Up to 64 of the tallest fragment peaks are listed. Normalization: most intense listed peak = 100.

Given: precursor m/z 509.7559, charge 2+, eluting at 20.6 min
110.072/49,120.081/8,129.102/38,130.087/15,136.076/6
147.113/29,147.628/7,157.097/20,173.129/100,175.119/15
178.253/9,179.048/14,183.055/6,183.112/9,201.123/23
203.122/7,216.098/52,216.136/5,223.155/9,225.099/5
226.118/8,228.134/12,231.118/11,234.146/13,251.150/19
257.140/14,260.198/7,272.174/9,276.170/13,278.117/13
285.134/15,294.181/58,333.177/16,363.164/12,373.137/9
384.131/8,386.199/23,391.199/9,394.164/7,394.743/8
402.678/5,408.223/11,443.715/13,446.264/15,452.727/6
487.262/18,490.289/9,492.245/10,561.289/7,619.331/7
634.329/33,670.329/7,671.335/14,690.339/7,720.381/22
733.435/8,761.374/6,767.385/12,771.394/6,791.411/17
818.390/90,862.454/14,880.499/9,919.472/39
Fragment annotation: 147.11: y1 +K, 333.18: y3 +GE, 446.26: y4 +I, 561.29: y5 +D, 690.34: y6 +E, 761.37: y7 +A, 818.39: y8 +G, 201.12: b2 +TV, 129.10: y1-H2O, 130.09: y1-NH3, 183.11: b2-H2O, 173.13: a2, 228.13: VGA internal, 373.14: GAED internal
Candidate peptides: {"TVGAEDIGEK": 0.99}
Modified residues: none; Mass error: -0.6 ppm; Share of listed intensity explained: 34%; Precursor neutral mass: 1017.497 Da; Order not fixed by the main ion series: T1-V2, G8-E9

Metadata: The material is from Moorella thermoacetica ATCC 39073. Enzyme used for proteolysis: trypsin. For these measurements the instrument was Orbitrap Fusion Lumos and fragmentation was done by HCD.